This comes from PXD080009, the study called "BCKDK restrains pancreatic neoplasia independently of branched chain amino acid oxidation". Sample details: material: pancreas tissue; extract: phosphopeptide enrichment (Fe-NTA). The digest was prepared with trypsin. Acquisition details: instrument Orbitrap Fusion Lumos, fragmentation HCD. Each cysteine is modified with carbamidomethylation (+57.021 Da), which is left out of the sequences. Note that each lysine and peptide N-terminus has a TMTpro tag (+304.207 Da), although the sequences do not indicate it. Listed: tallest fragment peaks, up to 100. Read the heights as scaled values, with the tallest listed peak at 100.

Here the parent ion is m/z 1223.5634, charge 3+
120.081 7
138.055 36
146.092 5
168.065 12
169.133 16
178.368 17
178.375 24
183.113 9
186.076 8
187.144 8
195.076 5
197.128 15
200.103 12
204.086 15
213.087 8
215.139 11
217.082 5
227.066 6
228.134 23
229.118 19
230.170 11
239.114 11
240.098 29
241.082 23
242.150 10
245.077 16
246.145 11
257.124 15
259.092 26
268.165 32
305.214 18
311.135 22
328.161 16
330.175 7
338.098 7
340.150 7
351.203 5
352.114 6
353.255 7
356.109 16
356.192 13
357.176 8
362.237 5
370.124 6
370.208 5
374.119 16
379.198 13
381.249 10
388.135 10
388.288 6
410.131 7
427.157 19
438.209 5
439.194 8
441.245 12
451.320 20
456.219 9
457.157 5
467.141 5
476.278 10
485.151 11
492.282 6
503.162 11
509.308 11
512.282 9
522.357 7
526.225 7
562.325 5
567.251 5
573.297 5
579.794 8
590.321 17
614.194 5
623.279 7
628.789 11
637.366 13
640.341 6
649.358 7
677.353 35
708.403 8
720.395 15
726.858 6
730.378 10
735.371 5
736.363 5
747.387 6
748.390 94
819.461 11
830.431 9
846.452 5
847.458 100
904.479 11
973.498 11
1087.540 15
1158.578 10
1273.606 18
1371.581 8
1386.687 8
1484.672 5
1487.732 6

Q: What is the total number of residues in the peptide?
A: It has 31 residues.

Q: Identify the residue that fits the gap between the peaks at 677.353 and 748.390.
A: The gap equals 71.037 and corresponds to alanine (A), which has a residue mass of 71.037.

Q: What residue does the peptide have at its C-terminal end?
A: That is valine (V).

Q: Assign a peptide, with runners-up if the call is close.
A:
* GNNSAVGS[Phospho]NADLTIEEDEEEEPVALQQAQQV, probability 99%

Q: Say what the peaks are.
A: {"847.458": "b6", "748.390": "b5", "677.353": "b4", "268.165": "PVA internal", "228.134": "y2-H2O", "229.118": "y2-NH3", "1273.606": "b11-H3PO4", "305.214": "intact tag", "590.321": "b3", "356.109": "EED-H2O internal", "328.161": "QQA internal", "374.119": "EED internal", "720.395": "a5", "1087.540": "b9-H3PO4", "356.192": "y3-H2O", "637.366": "PVALQQ internal", "441.245": "ALQQ internal", "509.308": "PVALQ internal", "973.498": "b8-H3PO4", "819.461": "a6", "246.145": "y2", "904.479": "b7", "503.162": "EEDE internal", "1158.578": "b10-H3PO4", "476.278": "b2", "730.378": "b5-H2O", "388.135": "EEE internal", "381.249": "PVAL internal", "456.219": "QQAQ internal", "830.431": "b6-NH3", "357.176": "y3-NH3", "1386.687": "b12-H3PO4", "1371.581": "b11", "649.358": "a4", "1487.732": "b13-H3PO4", "370.124": "EEE-H2O internal", "370.208": "LQQ internal", "362.237": "b1", "1484.672": "b12", "562.325": "a3", "573.297": "y5"}

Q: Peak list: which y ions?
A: y2 and y5.

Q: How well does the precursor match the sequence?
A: Calc. m/z 1223.5639, error -0.4 ppm.

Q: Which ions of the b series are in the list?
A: b1, b2, b3, b4, b5, b6, b7, b11 and b12.

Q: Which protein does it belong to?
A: Caveolae-associated protein 2 (Cavin2, Q63918), residues 356 to 386.